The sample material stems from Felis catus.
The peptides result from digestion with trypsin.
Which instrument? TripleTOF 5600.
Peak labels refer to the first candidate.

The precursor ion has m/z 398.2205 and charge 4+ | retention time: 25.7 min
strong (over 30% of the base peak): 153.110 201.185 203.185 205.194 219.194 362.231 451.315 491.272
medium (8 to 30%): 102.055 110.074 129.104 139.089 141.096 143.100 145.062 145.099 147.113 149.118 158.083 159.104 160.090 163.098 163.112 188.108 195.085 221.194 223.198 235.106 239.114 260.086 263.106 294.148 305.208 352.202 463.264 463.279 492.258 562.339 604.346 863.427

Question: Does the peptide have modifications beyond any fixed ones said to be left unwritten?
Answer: Yes, this peptide carries an iTRAQ 8-plex tag on the N-terminus and an iTRAQ 8-plex tag on K9.

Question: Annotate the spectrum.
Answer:
| m/z | ion |
|---|---|
| 451.315 | y1 |
| 362.231 | b1 |
| 491.272 | b2 |
| 863.427 | b6 |
| 463.279 | a2 |
| 260.086 | int SGD |
| 102.055 | E immonium |

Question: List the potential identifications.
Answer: [iTRAQ8plex]-GELSGDFEK[iTRAQ8plex]
Confidence in the match: 95%

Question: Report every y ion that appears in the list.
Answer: y1.

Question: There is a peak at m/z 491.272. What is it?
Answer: m/z 491.272, ion b2, the first 2 residues (GE), charge 1+.

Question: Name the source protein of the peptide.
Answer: Annexin (ANXA6, A0ABI7Y8N5), residues 299 to 307.

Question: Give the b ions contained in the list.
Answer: b1, b2 and b6.